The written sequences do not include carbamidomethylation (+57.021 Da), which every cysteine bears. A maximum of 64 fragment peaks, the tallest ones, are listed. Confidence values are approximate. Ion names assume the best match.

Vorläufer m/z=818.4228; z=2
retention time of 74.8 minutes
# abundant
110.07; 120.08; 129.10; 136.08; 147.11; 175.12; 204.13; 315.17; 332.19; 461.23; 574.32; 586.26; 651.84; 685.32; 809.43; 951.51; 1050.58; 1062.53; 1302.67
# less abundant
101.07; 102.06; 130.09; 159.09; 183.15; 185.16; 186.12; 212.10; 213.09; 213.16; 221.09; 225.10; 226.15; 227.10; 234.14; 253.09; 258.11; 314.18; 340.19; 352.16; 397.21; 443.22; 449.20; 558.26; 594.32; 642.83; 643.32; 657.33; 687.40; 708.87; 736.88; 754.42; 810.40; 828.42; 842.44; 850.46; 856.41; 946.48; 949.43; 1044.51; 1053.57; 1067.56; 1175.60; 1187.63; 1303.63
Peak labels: 147.11 y1 +K | 204.13 y2 +G | 332.19 y3 +Q | 461.23 y4 +E | 574.32 y5 +I | 687.40 y6 +L | 850.46 y7 +Y | 951.51 y8 +T | 1050.58 y9 +V | 1187.63 y10 +H | 594.32 y10^2+ | 1302.67 y11 +N[Deamidated] | 651.84 y11^2+ | 736.88 y13^2+ +GL | 221.09 b2 +YG | 449.20 b4 +LN[Deamidated] | 586.26 b5 +H | 685.32 b6 +V | 949.43 b8 +TY | 1062.53 b9 +L | 1175.60 b10 +I | 129.10 y1-18 | 130.09 y1-17 | 186.12 y2-18 | 314.18 y3-18 | 315.17 y3-17 | 443.22 y4-18 | 642.83 y11-18^2+ | 643.32 y11-17^2+ | 1044.51 b9-18 | 558.26 a5 | 809.43 p-18^2+ | 225.10 int N[Deamidated]H-28 | 253.09 int N[Deamidated]H | 258.11 int EQ | 352.16 int N[Deamidated]HV | 101.07 imm(Q) | 102.06 imm(E) | 110.07 imm(H) | 136.08 imm(Y)
Hits:
#1 YGLN[Deamidated]HVTYLIEQGK (confidence 65%)
#2 YGIN[Deamidated]HVTYLIEQGK (confidence 30%)
These differ only by I and L, which have the same mass.
Observed mass: 1634.831 Da

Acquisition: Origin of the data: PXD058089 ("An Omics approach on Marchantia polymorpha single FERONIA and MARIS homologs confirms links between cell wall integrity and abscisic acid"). The sample analysed here came from Marchantia polymorpha. Sample details: run type: fraction series; material: thallus with rhizoids; pooled conditions: Tak-1, Tak-2, Mpfer-1, Mpmri-1; extract: strong cation exchange fractionation; fraction: SCX fraction 8. Digestion was done with trypsin. Fragmentation: HCD; instrument: Q Exactive Plus.